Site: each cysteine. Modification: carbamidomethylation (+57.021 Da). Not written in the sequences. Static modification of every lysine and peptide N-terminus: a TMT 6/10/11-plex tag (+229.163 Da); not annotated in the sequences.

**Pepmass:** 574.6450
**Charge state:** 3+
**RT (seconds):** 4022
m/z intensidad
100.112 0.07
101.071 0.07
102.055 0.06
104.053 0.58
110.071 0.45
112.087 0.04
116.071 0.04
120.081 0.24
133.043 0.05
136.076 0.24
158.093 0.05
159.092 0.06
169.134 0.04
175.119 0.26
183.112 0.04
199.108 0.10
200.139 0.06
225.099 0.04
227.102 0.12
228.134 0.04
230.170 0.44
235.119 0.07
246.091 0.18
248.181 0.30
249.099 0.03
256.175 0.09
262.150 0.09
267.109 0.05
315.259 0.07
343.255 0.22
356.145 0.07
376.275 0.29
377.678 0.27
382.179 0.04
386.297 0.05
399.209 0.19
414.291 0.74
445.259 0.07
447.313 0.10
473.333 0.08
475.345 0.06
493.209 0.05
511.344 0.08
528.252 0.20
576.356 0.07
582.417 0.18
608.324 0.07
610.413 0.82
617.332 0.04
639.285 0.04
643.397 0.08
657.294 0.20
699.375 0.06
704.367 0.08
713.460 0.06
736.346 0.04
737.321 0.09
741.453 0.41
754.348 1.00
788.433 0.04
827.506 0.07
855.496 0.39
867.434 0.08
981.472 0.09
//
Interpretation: LAPVMNLPEEHSR [0.99]
PTMs: only the fixed ones
Chemical formula: C72[13C]4H125N20[15N]O22S
Monoisotopic mass: 1720.9133 Da
Intensity explained: 76%
Bond coverage: 12 of 12
Residues whose order the peaks leave open: none
Fragment ions: {"102.055": "E immonium", "104.053": "M immonium", "110.071": "H immonium", "112.087": "R-NH3 immonium", "158.093": "y1-NH3", "175.119": "y1", "199.108": "PE-CO internal", "200.139": "NL-CO internal", "225.099": "HS internal", "227.102": "PE internal", "228.134": "NL internal", "230.170": "whole tag", "246.091": "MN internal", "249.099": "EH-H2O internal", "262.150": "y2", "267.109": "EH internal", "315.259": "a1", "343.255": "b1", "356.145": "PEE internal", "377.678": "y6++", "382.179": "y3-NH3", "386.297": "a2", "399.209": "y3", "414.291": "b2", "511.344": "b3", "528.252": "y4", "582.417": "a4", "610.413": "b4", "639.285": "y5-H2O", "657.294": "y5", "713.460": "a5", "737.321": "y6-NH3", "741.453": "b5", "754.348": "y6", "827.506": "a6", "855.496": "b6", "867.434": "y7", "981.472": "y8"}

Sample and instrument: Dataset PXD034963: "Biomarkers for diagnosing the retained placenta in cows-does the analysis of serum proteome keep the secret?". Organism of origin: Bos taurus. The study asked whether the serum proteome of dairy cows reveals biomarkers of retained placenta. Serum collected 12-24 h after calving from 9 cows with retained placenta and 6 with physiologic puerperium was compared by TMT-labelled LC-MS/MS, with each run holding five samples plus a pooled internal standard. Conditions of this sample: material: serum; time: 12-24 h after calving; mixed groups: retained placenta and physiologic puerperium samples plus pooled internal standard. Enzyme used for proteolysis: trypsin. Analysis was carried out on Q Exactive.